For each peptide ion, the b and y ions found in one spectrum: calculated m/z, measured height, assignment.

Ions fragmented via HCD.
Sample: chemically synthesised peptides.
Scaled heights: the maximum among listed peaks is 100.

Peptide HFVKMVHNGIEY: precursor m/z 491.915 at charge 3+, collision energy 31
182.081,100 y1
285.135,47 b2
311.124,2 y2
384.203,10 b3
440.237,9 b7++
497.258,9 b8++
525.769,62 b9++
582.311,42 b10++
643.338,2 b5
646.832,25 b11++
742.407,4 b6
879.466,8 b7

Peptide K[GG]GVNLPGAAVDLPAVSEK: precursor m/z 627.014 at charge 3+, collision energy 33
147.113,5 y1
276.155,2 y2
300.167,1 b2
315.676,10 y6++
362.211,3 b6++
363.187,23 y3
372.219,3 y7++
390.722,14 b7++
399.235,7 b3
426.240,16 b8++
461.759,8 b9++
462.256,15 y4
479.266,1 y9++
513.278,9 b4
533.293,6 y5
568.807,2 b11++
625.349,2 b12++
626.362,65 b5
630.346,100 y6
723.415,2 b6
743.430,28 y7
780.436,28 b7
851.473,26 b8
858.457,70 y8
922.510,35 b9
957.525,27 y9
1021.579,1 b10
1028.562,14 y10
1099.599,2 y11
1136.606,6 b11
1156.621,7 y12
1249.690,1 b12
1253.674,1 y13

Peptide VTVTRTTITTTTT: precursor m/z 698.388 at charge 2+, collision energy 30
120.066,16 y1
201.123,44 b2
221.113,85 y2
322.161,16 y3
380.222,7 b7++
423.209,5 y4
436.764,8 b8++
487.287,24 b9++
524.256,13 y5
537.811,7 b10++
557.341,14 b5
588.335,43 b11++
658.388,13 b6
759.436,22 b7
872.520,100 b8
973.568,63 b9
995.537,5 y9
1074.615,61 b10
1096.584,12 y10
1175.663,64 b11
1195.653,11 y11
1276.711,7 b12

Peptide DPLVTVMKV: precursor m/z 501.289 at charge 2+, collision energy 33
118.086,6 y1
213.087,71 b2
246.181,71 y2
326.171,100 b3
377.222,60 y3
425.239,19 b4
443.775,14 y8++
476.290,19 y4
526.287,11 b5
577.338,80 y5
625.356,4 b6
676.406,61 y6
756.396,2 b7
789.490,29 y7

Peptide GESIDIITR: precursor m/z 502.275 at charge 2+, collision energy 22
175.119,4 y1
187.071,47 b2
274.103,24 b3
276.167,17 y2
365.727,2 y6++
387.187,10 b4
389.251,27 y3
409.243,17 y7++
502.335,30 y4
615.298,6 b6
617.362,100 y5
728.383,4 b7
730.446,27 y6
817.478,90 y7
829.430,2 b8

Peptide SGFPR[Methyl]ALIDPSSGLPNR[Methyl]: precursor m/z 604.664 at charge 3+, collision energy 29
145.061,3 b2
189.135,5 y1
200.619,6 y3++
292.129,8 b3
372.214,3 b7++
400.230,76 y3
421.230,62 y8++
478.743,7 y9++
486.269,6 b9++
513.314,11 y4
534.795,5 b10++
535.285,1 y10++
570.336,43 y5
578.311,4 b11++
621.828,1 b12++
630.336,2 b6
650.338,4 b13++
657.368,56 y6
743.420,18 b7
744.400,42 y7
760.931,18 y14++
834.465,3 y15++
841.453,43 y8
856.504,32 b8
862.976,1 y16++
956.480,9 y9
971.531,100 b9
1155.616,4 b11
1299.669,6 b13